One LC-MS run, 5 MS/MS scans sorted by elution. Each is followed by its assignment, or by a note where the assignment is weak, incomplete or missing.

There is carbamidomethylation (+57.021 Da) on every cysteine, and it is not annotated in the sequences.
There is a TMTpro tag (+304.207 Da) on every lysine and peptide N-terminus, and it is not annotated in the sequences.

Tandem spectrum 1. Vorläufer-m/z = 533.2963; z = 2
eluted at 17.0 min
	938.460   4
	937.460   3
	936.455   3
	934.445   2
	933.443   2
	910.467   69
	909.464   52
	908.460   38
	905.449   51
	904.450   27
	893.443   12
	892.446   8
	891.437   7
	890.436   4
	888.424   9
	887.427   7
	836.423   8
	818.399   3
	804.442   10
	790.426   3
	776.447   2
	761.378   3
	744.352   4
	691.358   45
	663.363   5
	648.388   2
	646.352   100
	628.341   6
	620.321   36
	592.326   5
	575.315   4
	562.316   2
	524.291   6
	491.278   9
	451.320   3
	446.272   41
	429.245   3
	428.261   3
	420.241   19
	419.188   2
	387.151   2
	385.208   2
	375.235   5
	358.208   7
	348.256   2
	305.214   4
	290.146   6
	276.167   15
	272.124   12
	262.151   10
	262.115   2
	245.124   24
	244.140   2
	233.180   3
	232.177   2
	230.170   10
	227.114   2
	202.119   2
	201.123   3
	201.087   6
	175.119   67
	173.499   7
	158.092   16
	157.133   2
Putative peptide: DAEALSR, probability 0.95
Elemental formula: C38[13C]7H77N11[15N]2O16; Cleavages seen: 6 of 6; Precursor neutral mass: 1064.578 Da; Stretches of unproven order: none
Annotation: 158.092: y1-NH3, 175.119: y1, 201.087: int. AE, 201.123: int. LS, 244.140: y2-H2O, 245.124: y2-NH3, 262.151: y2, 272.124: int. AEA, 305.214: tag ion, 358.208: y3-NH3, 375.235: y3, 385.208: int. AEAL, 420.241: b1, 428.261: y4-H2O, 429.245: y4-NH3, 446.272: y4, 491.278: b2, 524.291: precursor-H2O++, 575.315: y5, 592.326: a3, 620.321: b3, 628.341: y6-H2O, 646.352: y6, 663.363: a4, 691.358: b4, 776.447: a5, 804.442: b5

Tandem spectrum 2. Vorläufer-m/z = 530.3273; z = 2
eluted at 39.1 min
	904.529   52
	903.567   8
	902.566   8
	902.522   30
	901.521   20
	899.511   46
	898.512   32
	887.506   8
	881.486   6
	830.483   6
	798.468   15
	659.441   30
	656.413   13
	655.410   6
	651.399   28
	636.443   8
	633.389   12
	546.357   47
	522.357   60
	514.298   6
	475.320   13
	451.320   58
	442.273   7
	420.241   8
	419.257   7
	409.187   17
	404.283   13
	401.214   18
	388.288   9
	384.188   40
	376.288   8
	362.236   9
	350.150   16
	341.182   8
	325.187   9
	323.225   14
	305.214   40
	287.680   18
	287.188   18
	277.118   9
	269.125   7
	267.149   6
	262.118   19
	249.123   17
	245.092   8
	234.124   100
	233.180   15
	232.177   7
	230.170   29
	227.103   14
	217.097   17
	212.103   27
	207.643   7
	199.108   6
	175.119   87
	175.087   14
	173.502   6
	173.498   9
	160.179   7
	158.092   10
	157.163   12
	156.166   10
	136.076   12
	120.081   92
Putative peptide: none found
Precursor neutral mass: 1058.640 Da

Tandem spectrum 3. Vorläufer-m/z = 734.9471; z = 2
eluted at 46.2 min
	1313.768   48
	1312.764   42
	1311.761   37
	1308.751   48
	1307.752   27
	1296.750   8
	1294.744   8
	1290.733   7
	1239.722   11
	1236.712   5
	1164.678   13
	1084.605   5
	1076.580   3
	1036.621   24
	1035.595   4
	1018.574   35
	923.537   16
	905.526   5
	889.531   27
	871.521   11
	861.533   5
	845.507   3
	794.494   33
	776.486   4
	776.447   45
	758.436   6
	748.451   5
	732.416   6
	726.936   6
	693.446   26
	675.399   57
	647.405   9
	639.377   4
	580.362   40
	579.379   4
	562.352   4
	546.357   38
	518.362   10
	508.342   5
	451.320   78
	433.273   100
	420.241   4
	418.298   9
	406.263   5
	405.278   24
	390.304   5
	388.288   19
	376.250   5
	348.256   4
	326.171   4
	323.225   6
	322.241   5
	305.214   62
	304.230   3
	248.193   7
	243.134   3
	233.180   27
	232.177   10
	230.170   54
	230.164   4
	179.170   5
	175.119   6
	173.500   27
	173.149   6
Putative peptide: QLTELEK, probability 0.85
Elemental formula: C53[13C]14H115N11[15N]4O20; Cleavages seen: 6 of 6; Precursor neutral mass: 1467.880 Da; Stretches of unproven order: none
Annotation: 243.134: int. EL, 305.214: tag ion, 405.278: a1, 433.273: b1, 451.320: y1, 518.362: a2, 546.357: b2, 562.352: y2-H2O, 580.362: y2, 647.405: b3, 693.446: y3, 748.451: a4, 758.436: b4-H2O, 776.447: b4, 861.533: a5, 871.521: b5-H2O, 889.531: b5, 905.526: y5-H2O, 923.537: y5, 1018.574: b6, 1036.621: y6

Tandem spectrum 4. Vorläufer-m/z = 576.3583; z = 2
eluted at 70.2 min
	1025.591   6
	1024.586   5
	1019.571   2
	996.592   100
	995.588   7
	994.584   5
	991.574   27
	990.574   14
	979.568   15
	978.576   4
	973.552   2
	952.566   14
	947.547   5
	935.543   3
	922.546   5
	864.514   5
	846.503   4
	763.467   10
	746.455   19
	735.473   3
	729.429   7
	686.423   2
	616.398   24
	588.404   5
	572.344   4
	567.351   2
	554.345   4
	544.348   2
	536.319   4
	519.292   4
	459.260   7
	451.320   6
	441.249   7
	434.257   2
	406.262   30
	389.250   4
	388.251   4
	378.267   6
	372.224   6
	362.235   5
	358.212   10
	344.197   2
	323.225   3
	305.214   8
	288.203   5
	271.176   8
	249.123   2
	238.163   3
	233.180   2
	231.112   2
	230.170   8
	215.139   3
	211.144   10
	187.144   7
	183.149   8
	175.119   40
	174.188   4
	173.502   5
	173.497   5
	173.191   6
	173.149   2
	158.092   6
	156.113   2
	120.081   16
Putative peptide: TLPFTLR, probability 0.65
Precursor neutral mass: 1150.702 Da
Annotation: 120.081: F immonium, 158.092: y1-NH3, 175.119: y1, 271.176: y2-NH3, 288.203: y2, 305.214: tag ion, 358.212: int. LPF, 372.224: y3-NH3, 378.267: a1, 389.250: y3, 406.262: b1, 459.260: int. LPFT, 519.292: y4-NH3, 536.319: y4, 567.351: precursor-H2O++, 588.404: a3, 616.398: b3, 729.429: y6-NH3, 735.473: a4, 746.455: y6, 763.467: b4, 846.503: b5-H2O, 864.514: b5

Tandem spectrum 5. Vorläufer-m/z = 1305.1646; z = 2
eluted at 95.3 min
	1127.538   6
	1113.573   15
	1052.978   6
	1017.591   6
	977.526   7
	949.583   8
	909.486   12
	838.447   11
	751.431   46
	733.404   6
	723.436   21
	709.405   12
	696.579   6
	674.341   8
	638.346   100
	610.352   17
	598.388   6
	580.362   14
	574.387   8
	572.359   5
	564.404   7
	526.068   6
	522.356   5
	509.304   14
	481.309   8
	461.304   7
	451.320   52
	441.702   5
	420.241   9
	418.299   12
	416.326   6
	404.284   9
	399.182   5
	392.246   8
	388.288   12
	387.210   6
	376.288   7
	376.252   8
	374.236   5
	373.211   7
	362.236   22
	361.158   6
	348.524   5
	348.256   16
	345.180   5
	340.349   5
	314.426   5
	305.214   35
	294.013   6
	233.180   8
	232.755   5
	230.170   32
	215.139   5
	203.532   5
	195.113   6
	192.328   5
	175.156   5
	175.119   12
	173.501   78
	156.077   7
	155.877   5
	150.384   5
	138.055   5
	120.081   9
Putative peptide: GFEIPEFGDSLGFAEEEK, probability 0.99
Elemental formula: C107[13C]14H179N21[15N]4O38; Cleavages seen: 11 of 17; Precursor neutral mass: 2608.315 Da; Stretches of unproven order: P5-E6, F7-L11, G12-F13
Annotation: 120.081: F immonium, 305.214: tag ion, 362.236: b1, 451.320: y1, 481.309: a2, 509.304: b2, 580.362: y2, 610.352: a3, 638.346: b3, 709.405: y3, 723.436: a4, 751.431: b4, 838.447: y4, 909.486: y5, 977.526: b6, 1113.573: y7

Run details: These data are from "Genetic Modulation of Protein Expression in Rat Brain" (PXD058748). Sample source (organism): Rattus norvegicus. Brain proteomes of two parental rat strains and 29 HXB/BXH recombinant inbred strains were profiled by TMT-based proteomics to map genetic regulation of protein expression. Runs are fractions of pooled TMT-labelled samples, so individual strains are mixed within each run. The sample: material: whole brain. The protease used was trypsin. Peptides were fragmented with HCD and the spectra were recorded on Orbitrap Fusion.